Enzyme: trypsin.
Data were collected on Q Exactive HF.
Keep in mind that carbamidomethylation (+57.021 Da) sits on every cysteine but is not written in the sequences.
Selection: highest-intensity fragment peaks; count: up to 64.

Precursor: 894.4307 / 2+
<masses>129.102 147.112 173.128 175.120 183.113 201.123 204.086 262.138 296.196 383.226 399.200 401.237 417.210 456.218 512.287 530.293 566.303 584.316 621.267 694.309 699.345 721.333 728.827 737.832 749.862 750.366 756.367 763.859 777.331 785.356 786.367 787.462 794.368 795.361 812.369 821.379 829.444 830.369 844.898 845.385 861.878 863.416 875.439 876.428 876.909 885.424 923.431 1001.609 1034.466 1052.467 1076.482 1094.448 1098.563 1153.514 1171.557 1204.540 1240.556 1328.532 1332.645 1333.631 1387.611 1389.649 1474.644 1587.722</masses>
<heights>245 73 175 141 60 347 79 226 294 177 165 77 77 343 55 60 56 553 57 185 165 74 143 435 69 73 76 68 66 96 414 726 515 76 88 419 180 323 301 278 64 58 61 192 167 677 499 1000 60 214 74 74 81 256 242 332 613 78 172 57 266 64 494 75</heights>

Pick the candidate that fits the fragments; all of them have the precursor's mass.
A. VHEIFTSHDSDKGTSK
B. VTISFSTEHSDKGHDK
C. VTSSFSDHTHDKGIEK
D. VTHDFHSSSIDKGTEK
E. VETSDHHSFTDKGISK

It is B, VTISFSTEHSDKGHDK.

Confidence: 99%
Peak assignments: y1-H2O (129.102); y1 (147.112); a2 (173.128); b2-H2O (183.113); b2 (201.123); y2 (262.138); b3-H2O (296.196); b4-H2O (383.226); y3 (399.200); b4 (401.237); y4 (456.218); b5-H2O (530.293); y5-H2O (566.303); y5 (584.316); y12++ (694.309); y6 (699.345); y13-H2O++ (728.827); y13++ (737.832); b14++ (763.859); y14-H2O++ (785.356); y7 (786.367); y14++ (794.368); b15-H2O++ (812.369); b15++ (821.379); y15++ (844.898); precursor-H2O++ (885.424); y8 (923.431); y9-H2O (1034.466); y9 (1052.467); y10 (1153.514); b11 (1204.540); y11 (1240.556); b12 (1332.645); y12 (1387.611); b13 (1389.649); y13 (1474.644); y14 (1587.722)